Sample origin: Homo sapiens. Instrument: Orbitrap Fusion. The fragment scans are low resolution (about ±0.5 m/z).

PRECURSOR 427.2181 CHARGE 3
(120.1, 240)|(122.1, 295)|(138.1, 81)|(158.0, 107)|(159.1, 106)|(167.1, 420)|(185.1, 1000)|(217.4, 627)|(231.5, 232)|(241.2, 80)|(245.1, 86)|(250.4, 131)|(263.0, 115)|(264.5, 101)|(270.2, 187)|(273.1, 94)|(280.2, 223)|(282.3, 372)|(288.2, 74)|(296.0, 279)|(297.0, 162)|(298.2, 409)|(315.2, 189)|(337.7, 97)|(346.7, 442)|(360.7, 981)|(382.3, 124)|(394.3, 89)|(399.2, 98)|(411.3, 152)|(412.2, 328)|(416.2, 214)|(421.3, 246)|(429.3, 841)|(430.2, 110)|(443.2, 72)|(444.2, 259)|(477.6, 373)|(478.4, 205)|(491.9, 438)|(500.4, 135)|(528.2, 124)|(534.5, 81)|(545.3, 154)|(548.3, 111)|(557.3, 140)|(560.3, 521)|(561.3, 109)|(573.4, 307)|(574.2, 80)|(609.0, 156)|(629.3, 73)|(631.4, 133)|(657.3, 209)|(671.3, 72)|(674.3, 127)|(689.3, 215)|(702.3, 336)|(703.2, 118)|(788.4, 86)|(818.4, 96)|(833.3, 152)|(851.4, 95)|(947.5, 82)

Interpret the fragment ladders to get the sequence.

In neutral form, the 3+ precursor at m/z 427.2181 has a mass of 1278.632 Da.

y ions in order from the C-terminus, measured from water plus a proton (19.018):
y? 185.1: +166.1 = a gap (residues unknown)
y? 298.2: +113.1 = L/I
y? 429.3: +131.1 = M
y? 560.3: +131.0 = M
y? 689.3: +129.0 = E
y? 818.4: +129.1 = E
y? 947.5: +129.1 = E
From the last y ion to the whole peptide (MH+): 332.1 = a gap (residues unknown)

Together the steps give (332.1 Da)EEEMML(166.1 Da), with each open stretch written as its mass. L is written for L/I.

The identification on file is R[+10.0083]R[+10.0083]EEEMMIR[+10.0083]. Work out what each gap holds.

R[+10.0083]R[+10.0083] weighs 332.219, for the gap of 332.1.
R[+10.0083] weighs 166.109, for the gap of 166.1.
Whole peptide: calculated 1278.632 Da, measured 1278.632.

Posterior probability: 99%
Fragment assignments: 185.1 is y1, 360.7 is b5²⁺, 429.3 is y3, 560.3 is y4, 491.9 is b7²⁺, 167.1 is y1-H2O or b2²⁺, 298.2 is y2, 412.2 is y3-NH3, 444.2 is b3-H2O, 421.3 is precursor-H2O³⁺, 280.2 is y2-H2O, 689.3 is y5, 315.2 is b2-H2O, 411.3 is y3-H2O, 833.3 is b6-H2O, 557.3 is y8²⁺, 548.3 is b8²⁺ or y8-H2O²⁺, 430.2 is y3 iso1, 561.3 is y4 iso1, 818.4 is y6, 851.4 is b6, 947.5 is y7, 671.3 is y5-H2O